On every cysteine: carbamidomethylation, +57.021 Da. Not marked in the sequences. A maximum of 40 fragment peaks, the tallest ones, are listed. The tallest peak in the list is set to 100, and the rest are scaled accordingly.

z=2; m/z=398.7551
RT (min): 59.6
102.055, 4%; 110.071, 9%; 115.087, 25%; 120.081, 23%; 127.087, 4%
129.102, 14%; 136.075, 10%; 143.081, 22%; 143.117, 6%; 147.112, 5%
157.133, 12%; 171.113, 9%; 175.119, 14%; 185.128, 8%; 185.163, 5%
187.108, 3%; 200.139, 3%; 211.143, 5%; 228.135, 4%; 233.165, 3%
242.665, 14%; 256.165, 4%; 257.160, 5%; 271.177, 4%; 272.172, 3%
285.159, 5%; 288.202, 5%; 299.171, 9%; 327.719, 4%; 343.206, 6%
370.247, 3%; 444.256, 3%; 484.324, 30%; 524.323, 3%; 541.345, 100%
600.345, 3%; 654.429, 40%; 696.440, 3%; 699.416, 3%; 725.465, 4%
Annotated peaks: 175.119 -> y1, 288.202 -> y2, 484.324 -> y4, 242.665 -> y4(2+), 541.345 -> y5, 271.177 -> y5(2+), 654.429 -> y6, 327.719 -> y6(2+), 725.465 -> y7, 143.081 -> b2, 256.165 -> b3, 370.247 -> y3-NH3, 524.323 -> y5-NH3, 115.087 -> a2, 143.117 -> int. IG-CO, 157.133 -> int. AI-CO, 171.113 -> int. IG, 185.128 -> int. AI
Top hit: AAIGPVLR, possible, 50%; else AALGPVLR, possible, 50%
Observed mass: 795.496 Da

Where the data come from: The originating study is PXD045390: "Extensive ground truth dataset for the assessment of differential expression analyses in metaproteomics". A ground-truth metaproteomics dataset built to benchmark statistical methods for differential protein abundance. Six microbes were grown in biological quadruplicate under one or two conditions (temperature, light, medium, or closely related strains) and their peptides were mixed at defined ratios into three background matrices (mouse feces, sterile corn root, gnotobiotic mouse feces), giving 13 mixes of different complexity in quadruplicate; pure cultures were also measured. The digesting enzyme was trypsin. Instrument = Orbitrap Exploris 480; fragmentation = HCD.